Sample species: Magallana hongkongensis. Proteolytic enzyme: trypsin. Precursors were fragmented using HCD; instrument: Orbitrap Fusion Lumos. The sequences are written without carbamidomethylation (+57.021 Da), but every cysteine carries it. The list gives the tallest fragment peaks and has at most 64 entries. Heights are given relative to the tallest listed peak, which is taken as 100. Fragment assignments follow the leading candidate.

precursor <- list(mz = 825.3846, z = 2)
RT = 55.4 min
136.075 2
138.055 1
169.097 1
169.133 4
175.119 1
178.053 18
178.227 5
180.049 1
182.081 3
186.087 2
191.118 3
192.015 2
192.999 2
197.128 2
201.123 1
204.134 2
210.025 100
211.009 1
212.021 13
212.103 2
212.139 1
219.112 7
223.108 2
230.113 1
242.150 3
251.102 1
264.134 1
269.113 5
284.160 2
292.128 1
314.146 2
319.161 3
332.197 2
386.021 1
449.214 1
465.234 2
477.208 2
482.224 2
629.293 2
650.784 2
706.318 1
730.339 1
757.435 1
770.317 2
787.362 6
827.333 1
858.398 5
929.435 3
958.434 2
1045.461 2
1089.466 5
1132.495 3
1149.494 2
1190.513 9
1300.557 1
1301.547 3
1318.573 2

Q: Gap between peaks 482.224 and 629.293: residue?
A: Observed difference: 147.069. Matching residue: phenylalanine (F). Residue mass: 147.068.

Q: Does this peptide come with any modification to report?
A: No, nothing to report.

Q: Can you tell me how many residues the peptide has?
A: 15 residues in total.

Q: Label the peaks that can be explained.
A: y2 = 204.134; y3 = 319.161; y4 = 482.224; y5 = 629.293; y6 = 730.339; y7 = 787.362; y8 = 858.398; y9 = 929.435; y10 = 1089.466; y11 = 1190.513; y12 = 1318.573; b2 = 219.112; b3 = 332.197; y12-H2O = 1300.557; y12-NH3 = 1301.547; y12-H2O++ = 650.784; a2 = 191.118; int AGT-H2O = 212.103; int AGT = 230.113; Imm-Y = 136.075

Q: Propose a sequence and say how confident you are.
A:
- AFIQTCAAGTFYDGK (99%)

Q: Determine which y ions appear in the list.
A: y2, y3, y4, y5, y6, y7, y8, y9, y10, y11 and y12.

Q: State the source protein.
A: Chitin-binding type-2 domain-containing protein (A0A8W8J343, Magallana gigas), residues 79 to 93 (not unique: other genes encoding it, 2).

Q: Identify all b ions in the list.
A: b2 and b3.

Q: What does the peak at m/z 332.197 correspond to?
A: The peak at m/z 332.197 is the ion b3, which here means the first 3 residues (AFI), charge 1+.